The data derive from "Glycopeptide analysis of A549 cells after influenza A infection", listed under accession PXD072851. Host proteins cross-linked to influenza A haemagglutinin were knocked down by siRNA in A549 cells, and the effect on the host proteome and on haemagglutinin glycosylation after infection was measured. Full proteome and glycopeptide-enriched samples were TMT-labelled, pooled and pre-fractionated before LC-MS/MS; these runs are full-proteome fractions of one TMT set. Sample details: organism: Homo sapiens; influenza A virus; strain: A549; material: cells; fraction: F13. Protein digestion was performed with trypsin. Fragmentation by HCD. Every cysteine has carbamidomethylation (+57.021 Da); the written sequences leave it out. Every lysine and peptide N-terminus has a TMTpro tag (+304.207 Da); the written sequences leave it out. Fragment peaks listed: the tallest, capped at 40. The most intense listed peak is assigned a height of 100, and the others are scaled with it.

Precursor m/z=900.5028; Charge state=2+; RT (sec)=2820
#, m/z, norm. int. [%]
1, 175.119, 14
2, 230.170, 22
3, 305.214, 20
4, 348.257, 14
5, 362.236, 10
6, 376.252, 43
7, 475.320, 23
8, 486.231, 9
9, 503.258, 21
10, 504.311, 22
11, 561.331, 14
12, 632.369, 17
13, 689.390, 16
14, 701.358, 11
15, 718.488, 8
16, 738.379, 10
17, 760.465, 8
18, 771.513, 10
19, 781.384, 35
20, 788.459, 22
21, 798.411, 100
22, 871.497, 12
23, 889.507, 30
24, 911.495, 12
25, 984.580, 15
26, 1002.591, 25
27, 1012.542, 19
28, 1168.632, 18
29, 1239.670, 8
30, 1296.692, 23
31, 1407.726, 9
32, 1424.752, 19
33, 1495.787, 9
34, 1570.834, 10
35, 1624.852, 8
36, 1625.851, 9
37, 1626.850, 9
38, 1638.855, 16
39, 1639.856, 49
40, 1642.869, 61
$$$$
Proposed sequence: AQGAGVTLPPTPSGSR [confident]
Mods: only the fixed ones
Formula: C71[13C]7H131N21[15N]2O25
Monoisotopic mass: 1798.9862 Da
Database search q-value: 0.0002
From protein: Pyridoxal-dependent decarboxylase domain-containing protein 1 (PDXDC1, Q6P996)
Measured neutral mass: 1798.991 Da
Residues the ladder does not order: P10-T11, P12-S15
Fragment annotation:
y8: 798.41
b1: 376.25
y8-NH3: 781.38
b7: 889.51
b8: 1002.59
y14: 1296.69
b2: 504.31
b6: 788.46
y5: 503.26
whole tag: 305.21
y15: 1424.75
y10: 1012.54
y12: 1168.63
b4: 632.37
b5: 689.39
b8-H2O: 984.58
y1: 175.12
a1: 348.26
b3: 561.33
y9: 911.50
b7-H2O: 871.50
y7: 701.36
y5-NH3: 486.23
y15-NH3: 1407.73
y13: 1239.67
a6: 760.47